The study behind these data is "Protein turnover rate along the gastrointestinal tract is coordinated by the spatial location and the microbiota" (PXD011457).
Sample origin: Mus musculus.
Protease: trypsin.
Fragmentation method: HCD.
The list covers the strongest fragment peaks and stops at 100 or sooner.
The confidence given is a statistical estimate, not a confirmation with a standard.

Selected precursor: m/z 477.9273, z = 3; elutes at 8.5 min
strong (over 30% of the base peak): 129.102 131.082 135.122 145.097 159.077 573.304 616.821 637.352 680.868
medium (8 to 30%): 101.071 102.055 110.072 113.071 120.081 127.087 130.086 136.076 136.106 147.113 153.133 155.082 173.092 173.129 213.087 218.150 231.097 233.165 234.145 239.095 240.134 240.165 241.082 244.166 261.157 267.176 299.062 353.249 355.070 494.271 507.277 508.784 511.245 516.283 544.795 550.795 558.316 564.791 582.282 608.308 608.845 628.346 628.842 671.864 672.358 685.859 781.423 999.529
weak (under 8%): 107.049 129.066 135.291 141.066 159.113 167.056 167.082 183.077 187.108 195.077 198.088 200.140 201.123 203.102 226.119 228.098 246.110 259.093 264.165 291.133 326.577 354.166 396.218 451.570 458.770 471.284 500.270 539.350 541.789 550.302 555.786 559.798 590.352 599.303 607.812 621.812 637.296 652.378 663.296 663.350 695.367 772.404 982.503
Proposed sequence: ASGTVNIRTRDNK
Probability correct: 0.99
Modifications: none | Formula: C57H102N22O21 | Calculated monoisotopic mass: 1430.7590 Da | Explained intensity: 41% | Bonds covered: 7 of 12 | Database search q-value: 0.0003 | Protein's organism: Mus musculus | Neutral mass: 1430.760 Da | Order taken from the database: N6-D11
Fragment annotation: 129.102 -> y1-H2O, 130.086 -> y1-NH3, 131.082 -> y2++, 141.066 -> b2-H2O, 147.113 -> y1, 159.077 -> b2, 198.088 -> b3-H2O, 228.098 -> int(SGT-H2O), 246.110 -> int(SGT), 261.157 -> y2, 500.270 -> y8-NH3++, 508.784 -> y8++, 558.316 -> y9++, 608.845 -> y10++, 628.346 -> y11-H2O++, 628.842 -> y11-NH3++, 637.352 -> y11++, 671.864 -> y12-H2O++, 672.358 -> y12-NH3++, 680.868 -> y12++, 772.404 -> y6-NH3, 999.529 -> y8-NH3